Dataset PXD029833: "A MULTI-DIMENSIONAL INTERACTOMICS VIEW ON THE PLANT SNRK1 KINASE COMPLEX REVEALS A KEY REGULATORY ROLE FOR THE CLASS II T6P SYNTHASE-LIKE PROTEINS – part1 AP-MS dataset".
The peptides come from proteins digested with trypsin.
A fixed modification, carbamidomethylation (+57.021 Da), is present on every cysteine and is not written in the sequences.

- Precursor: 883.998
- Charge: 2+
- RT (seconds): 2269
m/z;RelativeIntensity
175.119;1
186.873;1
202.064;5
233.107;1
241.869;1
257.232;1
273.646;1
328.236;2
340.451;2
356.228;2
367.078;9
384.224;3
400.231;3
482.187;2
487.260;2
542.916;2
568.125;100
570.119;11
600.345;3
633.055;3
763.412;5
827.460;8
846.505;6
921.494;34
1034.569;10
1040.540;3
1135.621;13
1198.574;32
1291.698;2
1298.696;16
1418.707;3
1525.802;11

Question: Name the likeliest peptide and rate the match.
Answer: IKGGIYTLPSHLSPGAR 99%

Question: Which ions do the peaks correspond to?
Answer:
921.494 → y9
1298.696 → y12
1135.621 → y11
1525.802 → y15
1034.569 → y10
827.460 → y16++
846.505 → b8
763.412 → y15++
600.345 → y6
400.231 → y4
487.260 → y5
356.228 → b4
328.236 → a4
175.119 → y1

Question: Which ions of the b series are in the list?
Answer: b4 and b8.